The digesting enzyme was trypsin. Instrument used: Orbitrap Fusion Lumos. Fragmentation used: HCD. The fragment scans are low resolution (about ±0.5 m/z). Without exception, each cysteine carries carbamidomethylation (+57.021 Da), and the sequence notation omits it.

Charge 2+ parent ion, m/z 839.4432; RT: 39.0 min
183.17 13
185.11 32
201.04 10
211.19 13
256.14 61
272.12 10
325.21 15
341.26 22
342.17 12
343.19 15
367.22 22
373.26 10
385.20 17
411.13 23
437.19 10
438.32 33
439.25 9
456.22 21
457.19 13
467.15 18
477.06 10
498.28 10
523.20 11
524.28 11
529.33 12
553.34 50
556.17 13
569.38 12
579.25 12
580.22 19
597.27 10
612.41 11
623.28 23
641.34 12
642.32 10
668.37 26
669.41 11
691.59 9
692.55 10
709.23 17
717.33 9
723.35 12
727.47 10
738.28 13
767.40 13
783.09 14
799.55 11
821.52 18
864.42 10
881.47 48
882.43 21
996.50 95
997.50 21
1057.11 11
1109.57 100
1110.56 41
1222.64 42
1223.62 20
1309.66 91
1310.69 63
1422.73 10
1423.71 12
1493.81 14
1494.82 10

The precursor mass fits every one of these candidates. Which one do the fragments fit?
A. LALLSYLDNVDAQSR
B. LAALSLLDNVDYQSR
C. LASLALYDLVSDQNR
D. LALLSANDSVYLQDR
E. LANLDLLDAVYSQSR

Candidate B.

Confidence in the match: secure
Assignments: 553.34 -> y_4, 668.37 -> y_5, 767.40 -> y_6, 881.47 -> y_7, 996.50 -> y_8, 1109.57 -> y_9, 1222.64 -> y_10, 1309.66 -> y_11, 1422.73 -> y_12, 1493.81 -> y_13, 783.09 -> y_14++, 185.11 -> b_2, 256.14 -> b_3, 456.22 -> b_5, 569.38 -> b_6, 373.26 -> y_3-NH3, 864.42 -> y_7-NH3, 438.32 -> b_5-H2O, 341.26 -> a_4, 439.25 -> b_5-H2O M+1, 669.41 -> y_5 M+1, 882.43 -> y_7 M+1, 997.50 -> y_8 M+1, 1110.56 -> y_9 M+1, 1223.62 -> y_10 M+1, 1310.69 -> y_11 M+1, 1494.82 -> y_13 M+1